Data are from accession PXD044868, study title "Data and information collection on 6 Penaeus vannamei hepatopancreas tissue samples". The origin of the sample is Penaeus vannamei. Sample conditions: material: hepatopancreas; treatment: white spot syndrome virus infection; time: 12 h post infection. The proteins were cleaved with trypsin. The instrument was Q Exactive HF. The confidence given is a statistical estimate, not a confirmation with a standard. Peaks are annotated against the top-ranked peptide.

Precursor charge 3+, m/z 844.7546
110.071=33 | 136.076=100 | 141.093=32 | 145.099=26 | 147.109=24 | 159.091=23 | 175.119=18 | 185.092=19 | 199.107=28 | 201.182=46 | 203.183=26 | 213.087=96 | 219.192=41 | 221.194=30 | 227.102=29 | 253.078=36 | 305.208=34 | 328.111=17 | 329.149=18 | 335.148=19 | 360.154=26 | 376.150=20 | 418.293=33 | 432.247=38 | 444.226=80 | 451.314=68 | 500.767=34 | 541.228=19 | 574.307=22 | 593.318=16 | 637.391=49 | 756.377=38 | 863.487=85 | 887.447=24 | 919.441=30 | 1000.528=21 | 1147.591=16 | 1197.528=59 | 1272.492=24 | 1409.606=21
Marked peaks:
451.31  y1
637.39  y2
863.49  y4
432.25  y4 2+
593.32  b3
756.38  b4
919.44  b5
1197.53  b7
1409.61  b9
328.11  DPD internal
360.15  PDF internal
376.15  YDP internal
136.08  imm Y
159.09  imm W
305.21  whole tag
Candidate: [iTRAQ8plex]-SSNYYYDPDFIPEWK[iTRAQ8plex], probability 99%
Formula: C106[13C]14H166N24[15N]2O34
Mass error: -2.0 ppm
Cleavages seen: 8 of 14
From protein: Protein mesh (C7M84_003489, A0A423TMW9)